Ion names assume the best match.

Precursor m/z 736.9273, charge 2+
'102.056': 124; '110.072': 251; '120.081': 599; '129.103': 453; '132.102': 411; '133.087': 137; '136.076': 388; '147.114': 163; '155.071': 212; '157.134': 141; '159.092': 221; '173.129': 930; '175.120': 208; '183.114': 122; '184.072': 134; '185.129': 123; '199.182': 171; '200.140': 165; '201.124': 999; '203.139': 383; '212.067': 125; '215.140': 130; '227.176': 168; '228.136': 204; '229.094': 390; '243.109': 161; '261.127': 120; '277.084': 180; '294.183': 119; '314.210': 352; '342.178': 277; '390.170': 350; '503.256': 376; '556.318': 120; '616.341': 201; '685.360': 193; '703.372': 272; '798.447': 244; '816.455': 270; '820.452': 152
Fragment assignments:
y1 +L 132.102
y2 +A 203.139
b2 +TV 201.124
b3 +I 314.210
b6 +IM(+15.99)E 703.372
b7 +L 816.455
y2-H2O 185.129
b2-H2O 183.114
b5-H2O 556.318
b6-H2O 685.360
b7-H2O 798.447
a2 173.129
internal II-CO 199.182
internal IN-CO 200.140
internal II 227.176
internal IN 228.136
internal NN 229.094
internal IM(+15.99) 261.127
internal M(+15.99)E 277.084
internal INN 342.178
internal IM(+15.99)E 390.170
internal IIM(+15.99)E 503.256
immonium E 102.056
Best match: TVIIM(+15.99)ELINNIAL 99%
Calculated monoisotopic mass: 1471.8320 Da
Mass error: +5.5 ppm
Explained intensity: 65%
Backbone bonds with an ion: 6 of 12
From protein: ATP synthase subunit beta (atpD, A0A0K2G7Z8)
Species: Nitrospira moscoviensis
Cleavage: one end was not made by the enzyme
Stretches of unproven order: T1-V2, I4-E6, I8-I11

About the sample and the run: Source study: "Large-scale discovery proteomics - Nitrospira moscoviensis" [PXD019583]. The origin of the sample is Nitrospira moscoviensis. Conditions of this sample: strain: M-1; genome: NZ_CP011801.1; material: cells; medium: NOB mineral salts medium with nitrite; setting: membrane bioreactor, steady state; extract: membrane protein fraction (DDM solubilised). Digested with trypsin. The mass spectrometer was Q Exactive.